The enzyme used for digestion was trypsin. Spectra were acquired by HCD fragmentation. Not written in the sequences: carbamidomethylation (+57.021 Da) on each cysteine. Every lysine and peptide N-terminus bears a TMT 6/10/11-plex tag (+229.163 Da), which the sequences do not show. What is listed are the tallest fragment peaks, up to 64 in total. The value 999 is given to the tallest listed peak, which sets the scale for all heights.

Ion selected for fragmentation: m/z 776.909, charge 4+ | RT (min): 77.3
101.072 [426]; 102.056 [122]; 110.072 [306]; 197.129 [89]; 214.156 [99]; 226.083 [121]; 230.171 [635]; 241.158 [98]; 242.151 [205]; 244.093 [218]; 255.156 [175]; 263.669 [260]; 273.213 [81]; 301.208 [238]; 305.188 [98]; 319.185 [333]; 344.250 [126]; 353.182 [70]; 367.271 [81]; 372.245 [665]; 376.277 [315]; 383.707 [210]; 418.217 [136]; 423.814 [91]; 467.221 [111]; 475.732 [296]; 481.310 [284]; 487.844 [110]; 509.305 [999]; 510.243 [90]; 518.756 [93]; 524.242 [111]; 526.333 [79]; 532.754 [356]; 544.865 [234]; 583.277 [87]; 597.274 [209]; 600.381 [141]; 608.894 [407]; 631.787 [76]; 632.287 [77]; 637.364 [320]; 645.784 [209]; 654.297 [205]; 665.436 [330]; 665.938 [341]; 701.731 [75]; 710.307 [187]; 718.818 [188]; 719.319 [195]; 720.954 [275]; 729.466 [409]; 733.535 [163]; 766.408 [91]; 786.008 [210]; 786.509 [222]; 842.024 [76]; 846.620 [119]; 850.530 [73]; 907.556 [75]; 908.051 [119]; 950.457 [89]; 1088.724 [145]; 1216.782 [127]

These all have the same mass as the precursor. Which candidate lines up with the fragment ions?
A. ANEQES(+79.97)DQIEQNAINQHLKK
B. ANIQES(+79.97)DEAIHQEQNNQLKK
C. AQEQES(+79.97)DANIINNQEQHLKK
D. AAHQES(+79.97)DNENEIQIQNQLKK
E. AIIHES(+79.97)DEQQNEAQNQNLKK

Chosen: D (AAHQES(+79.97)DNENEIQIQNQLKK). For the b and y ions, the match counts are 6 for A, 9 for B, 6 for C, 23 for D and 8 for E.

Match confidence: high
Annotated peaks:
m/z 376.277: y1 +K
m/z 733.535: y2 +K
m/z 367.271: y2^2
m/z 846.620: y3 +L
m/z 423.814: y3^2
m/z 487.844: y4^2 +Q
m/z 1088.724: y5 +N
m/z 544.865: y5^2
m/z 1216.782: y6 +Q
m/z 608.894: y6^2
m/z 665.436: y7^2 +I
m/z 729.466: y8^2 +Q
m/z 786.008: y9^2 +I
m/z 850.530: y10^2 +E
m/z 907.556: y11^2 +N
m/z 301.208: b1 +A
m/z 372.245: b2 +A
m/z 509.305: b3 +H
m/z 255.156: b3^2
m/z 637.364: b4 +Q
m/z 319.185: b4^2
m/z 766.408: b5 +E
m/z 383.707: b5^2
m/z 600.381: y6-NH3^2
m/z 720.954: y8-NH3^2
m/z 842.024: y10-NH3^2
m/z 418.217: b6-H3PO4^2
m/z 950.457: b7-H3PO4
m/z 475.732: b7-H3PO4^2
m/z 532.754: b8-H3PO4^2
m/z 597.274: b9-H3PO4^2
m/z 654.297: b10-H3PO4^2
m/z 718.818: b11-H3PO4^2
m/z 273.213: a1
m/z 344.250: a2
m/z 481.310: a3
m/z 214.156: int(IQ-CO)
m/z 226.083: int(NE-H2O)
m/z 242.151: int(IQ)
m/z 244.093: int(NE)
m/z 101.072: Imm-Q
m/z 102.056: Imm-E
m/z 110.072: Imm-H
m/z 230.171: tag ion
m/z 665.938: y7^2 iso1
m/z 719.319: b11-H3PO4^2 iso1
m/z 786.509: y9^2 iso1
m/z 908.051: y11^2 iso1